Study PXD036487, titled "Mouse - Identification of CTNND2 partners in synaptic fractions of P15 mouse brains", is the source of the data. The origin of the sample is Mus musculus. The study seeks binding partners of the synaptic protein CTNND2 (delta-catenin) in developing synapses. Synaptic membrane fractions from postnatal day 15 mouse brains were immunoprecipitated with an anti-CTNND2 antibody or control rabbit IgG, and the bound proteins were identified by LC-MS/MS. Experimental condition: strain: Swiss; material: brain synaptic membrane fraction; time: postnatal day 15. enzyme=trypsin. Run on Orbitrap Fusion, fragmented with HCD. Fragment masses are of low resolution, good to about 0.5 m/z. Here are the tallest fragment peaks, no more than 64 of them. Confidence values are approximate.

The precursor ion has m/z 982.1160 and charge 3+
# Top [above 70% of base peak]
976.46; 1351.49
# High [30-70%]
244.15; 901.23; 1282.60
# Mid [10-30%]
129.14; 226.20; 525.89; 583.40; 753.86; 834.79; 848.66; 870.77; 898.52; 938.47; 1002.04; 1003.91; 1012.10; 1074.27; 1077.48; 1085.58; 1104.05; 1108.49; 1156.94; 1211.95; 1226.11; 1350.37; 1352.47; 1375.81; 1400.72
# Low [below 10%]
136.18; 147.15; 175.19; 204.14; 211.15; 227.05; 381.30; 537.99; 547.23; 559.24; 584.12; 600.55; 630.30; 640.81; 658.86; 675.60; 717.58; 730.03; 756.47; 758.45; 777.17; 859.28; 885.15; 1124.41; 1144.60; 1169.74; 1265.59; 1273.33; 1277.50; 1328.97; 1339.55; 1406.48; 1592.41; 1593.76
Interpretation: RASVCAEAYNPDEEEDDAESRIIHPK
Probability: 90%
Mods: none; Chemical formula: C122H190N36O47S; Monoisotopic mass: 2943.3305 Da; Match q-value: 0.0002; Protein match: cAMP-dependent protein kinase type II-beta regulatory subunit (Prkar2b, P31324); Protein positions: 110-135; Neutral mass: 2943.326 Da
Labelled peaks:
129.14 → a1 or y1-H2O
136.18 → imm. Y
147.15 → y1
211.15 → b2-NH3
226.20 → y2-H2O
244.15 → y2
381.30 → y3
525.89 → y9++
583.40 → y10++
640.81 → y11++
717.58 → b7
834.79 → y14++
901.23 → b24+++
976.46 → precursor-H2O+++
1144.60 → b11-H2O
1169.74 → b21++
1226.11 → b22++
1277.50 → b12
1282.60 → b23++
1351.49 → b24++
1406.48 → b13